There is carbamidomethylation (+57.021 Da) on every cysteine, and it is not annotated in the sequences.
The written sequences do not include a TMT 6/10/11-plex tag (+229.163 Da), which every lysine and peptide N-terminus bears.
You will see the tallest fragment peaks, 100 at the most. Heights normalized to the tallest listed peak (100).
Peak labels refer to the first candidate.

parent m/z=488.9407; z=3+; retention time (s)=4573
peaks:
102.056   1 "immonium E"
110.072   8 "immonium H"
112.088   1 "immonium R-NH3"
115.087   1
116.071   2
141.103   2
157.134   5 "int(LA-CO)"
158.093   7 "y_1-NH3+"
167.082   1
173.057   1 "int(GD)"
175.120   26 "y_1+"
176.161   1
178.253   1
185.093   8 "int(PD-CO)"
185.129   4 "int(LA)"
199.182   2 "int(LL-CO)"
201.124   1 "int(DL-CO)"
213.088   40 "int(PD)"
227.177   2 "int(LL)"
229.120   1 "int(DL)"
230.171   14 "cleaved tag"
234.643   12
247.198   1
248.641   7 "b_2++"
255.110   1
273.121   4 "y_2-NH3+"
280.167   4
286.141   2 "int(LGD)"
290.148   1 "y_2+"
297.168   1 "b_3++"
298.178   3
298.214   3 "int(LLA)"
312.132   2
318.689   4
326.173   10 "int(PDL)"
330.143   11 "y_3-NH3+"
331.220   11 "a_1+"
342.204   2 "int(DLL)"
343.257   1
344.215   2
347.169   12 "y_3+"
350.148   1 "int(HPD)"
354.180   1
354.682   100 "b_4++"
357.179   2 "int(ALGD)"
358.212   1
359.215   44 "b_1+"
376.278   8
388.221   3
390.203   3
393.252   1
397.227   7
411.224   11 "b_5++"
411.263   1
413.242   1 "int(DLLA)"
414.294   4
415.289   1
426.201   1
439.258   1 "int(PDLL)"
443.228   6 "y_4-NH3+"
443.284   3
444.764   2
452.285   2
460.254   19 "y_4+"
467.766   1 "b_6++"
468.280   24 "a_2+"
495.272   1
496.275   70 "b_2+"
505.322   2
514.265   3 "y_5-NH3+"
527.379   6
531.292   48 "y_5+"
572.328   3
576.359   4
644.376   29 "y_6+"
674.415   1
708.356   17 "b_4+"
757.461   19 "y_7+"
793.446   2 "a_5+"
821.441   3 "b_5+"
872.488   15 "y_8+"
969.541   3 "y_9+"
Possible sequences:
* EHPDLLALGDR (very strong)
Chemical formula: C61[13C]4H106N17[15N]O20
Precursor error: +4.6 ppm
Source protein: Transcriptional regulator, TetR family (Dhaf_4675, B8FXS1)
Location: 106-116
Organism: Desulfitobacterium hafniense
Observed mass: 1463.800 Da

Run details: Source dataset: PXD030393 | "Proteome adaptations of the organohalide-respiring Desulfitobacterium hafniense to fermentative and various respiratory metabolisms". Sample species: Desulfitobacterium hafniense DCB-2. The sample: strain: DCB-2; material: cells; extract: OFF-Gel peptide fraction; fraction: 02. The proteins had been digested by trypsin. Instrument: Orbitrap Fusion Lumos, HCD.